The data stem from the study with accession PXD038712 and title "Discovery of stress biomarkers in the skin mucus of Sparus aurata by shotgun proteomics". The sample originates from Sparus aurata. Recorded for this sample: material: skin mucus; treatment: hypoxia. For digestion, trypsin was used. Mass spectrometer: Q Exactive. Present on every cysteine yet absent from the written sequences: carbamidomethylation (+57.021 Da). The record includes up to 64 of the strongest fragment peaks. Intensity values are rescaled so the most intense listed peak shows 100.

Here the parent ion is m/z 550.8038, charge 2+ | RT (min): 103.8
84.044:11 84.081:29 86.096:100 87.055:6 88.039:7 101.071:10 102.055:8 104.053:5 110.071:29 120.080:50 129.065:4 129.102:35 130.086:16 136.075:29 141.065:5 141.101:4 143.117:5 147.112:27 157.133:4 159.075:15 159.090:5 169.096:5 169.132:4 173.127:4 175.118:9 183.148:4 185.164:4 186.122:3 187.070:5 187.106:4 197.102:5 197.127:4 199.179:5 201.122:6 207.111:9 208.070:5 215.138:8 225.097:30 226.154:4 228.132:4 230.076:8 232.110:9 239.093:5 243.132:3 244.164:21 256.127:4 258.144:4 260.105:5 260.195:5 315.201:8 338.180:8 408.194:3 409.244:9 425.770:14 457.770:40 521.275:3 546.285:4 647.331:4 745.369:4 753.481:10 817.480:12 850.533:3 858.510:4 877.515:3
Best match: DAPPIM(ox)ISLK
Match confidence: highly likely, 90%
Other contenders: none in contention
Mods: oxidation on M6 | Chemical formula: C49H85N11O15S | Monoisotopic mass: 1099.5947 Da | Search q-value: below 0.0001 | Source protein: Coronin (coro1a, A0A671YCK9) | Precursor neutral mass: 1099.593 Da | Residues the ladder does not order: D1-A2, P4-S8
Fragment matches:
84.044 11 ?
84.081 29 immonium K-NH3
86.096 100 immonium L/I
87.055 6 ?
88.039 7 a1
101.071 10 ?
102.055 8 ?
104.053 5 immonium M
110.071 29 ?
120.080 50 ?
129.065 4 ?
129.102 35 y1-H2O
130.086 16 y1-NH3
136.075 29 ?
141.065 5 ?
141.101 4 ?
143.117 5 ?
147.112 27 y1
157.133 4 ?
159.075 15 a2
159.090 5 ?
169.096 5 ?
169.132 4 ?
173.127 4 ?
175.118 9 ?
183.148 4 ?
185.164 4 ?
186.122 3 ?
187.070 5 b2
187.106 4 ?
197.102 5 ?
197.127 4 ?
199.179 5 ?
201.122 6 ?
207.111 9 ?
208.070 5 ?
215.138 8 ?
225.097 30 ?
226.154 4 ?
228.132 4 ?
230.076 8 ?
232.110 9 ?
239.093 5 ?
243.132 3 ?
244.164 21 ?
256.127 4 a3
258.144 4 ?
260.105 5 ?
260.195 5 y2
315.201 8 ?
338.180 8 ?
408.194 3 ?
409.244 9 y7²⁺
425.770 14 y8-CH4SO²⁺
457.770 40 y8²⁺
521.275 3 ?
546.285 4 ?
647.331 4 ?
745.369 4 ?
753.481 10 y7-CH4SO
817.480 12 y7
850.533 3 y8-CH4SO
858.510 4 ?
877.515 3 ?